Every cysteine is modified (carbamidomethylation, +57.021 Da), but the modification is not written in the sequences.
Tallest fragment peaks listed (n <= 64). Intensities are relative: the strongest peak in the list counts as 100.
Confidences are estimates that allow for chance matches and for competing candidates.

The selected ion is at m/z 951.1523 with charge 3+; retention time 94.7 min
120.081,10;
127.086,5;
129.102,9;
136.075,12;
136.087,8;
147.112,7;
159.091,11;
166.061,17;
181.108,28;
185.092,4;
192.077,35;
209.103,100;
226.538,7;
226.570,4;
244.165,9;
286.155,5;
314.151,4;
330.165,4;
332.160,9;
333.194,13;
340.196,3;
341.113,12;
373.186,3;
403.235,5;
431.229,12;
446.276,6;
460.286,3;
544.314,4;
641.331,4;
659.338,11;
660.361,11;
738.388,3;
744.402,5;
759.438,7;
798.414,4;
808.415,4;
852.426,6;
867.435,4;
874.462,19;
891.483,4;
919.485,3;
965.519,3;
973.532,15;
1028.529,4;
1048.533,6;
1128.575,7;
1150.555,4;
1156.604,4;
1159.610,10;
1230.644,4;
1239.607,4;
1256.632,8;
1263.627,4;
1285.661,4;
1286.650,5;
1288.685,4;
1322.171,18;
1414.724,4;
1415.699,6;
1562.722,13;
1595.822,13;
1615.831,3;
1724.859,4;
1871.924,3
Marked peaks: {"y1 +K": 147.11, "y2 +W": 333.19, "y3 +L": 446.28, "y5 +YE": 738.39, "y6 +N": 852.43, "y7 +I": 965.52, "y8 +Y": 1128.58, "y13": 1724.86, "y14 +F": 1871.92, "y18++": 1156.60, "y21++ +PSF": 1322.17, "b2 +AH": 209.10, "b8": 867.44, "b11 +LFE": 1256.63, "b14 +PNK": 1595.82, "b14++": 798.41, "y1-H2O": 129.10, "y9-NH3": 1239.61, "b18-H2O++": 1048.53, "a2": 181.11, "PS internal": 185.09, "PSF-H2O internal": 314.15, "PSF internal": 332.16, "PNK internal": 340.20, "PSFV internal": 431.23, "PSFVI internal": 544.31, "PSFVID internal": 659.34, "PNKQYI internal": 744.40, "immonium F": 120.08, "immonium Y": 136.08, "immonium W": 159.09}
Candidate sequences:
1. AHPSFVIDLFEPNKQYINYELWK | 99%
Calculated monoisotopic mass: 2850.4381 Da; Mass error: -1.1 ppm; Matched intensity: 58%; Backbone bonds with an ion: 14 of 22; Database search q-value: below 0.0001; Protein match: ABC-type dipeptide transport system, periplasmic component (Ferpe_0409, H9UAK6); Observed mass: 2850.435 Da; Order not shown by the fragments: A1-H2, P3-F5, V6-D8, P12-K14, Y19-E20

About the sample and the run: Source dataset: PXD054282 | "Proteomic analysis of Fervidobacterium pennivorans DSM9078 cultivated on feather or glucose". Sample source (organism): Fervidobacterium pennivorans DSM 9078. The digestion used trypsin. Acquired on Orbitrap Exploris 480.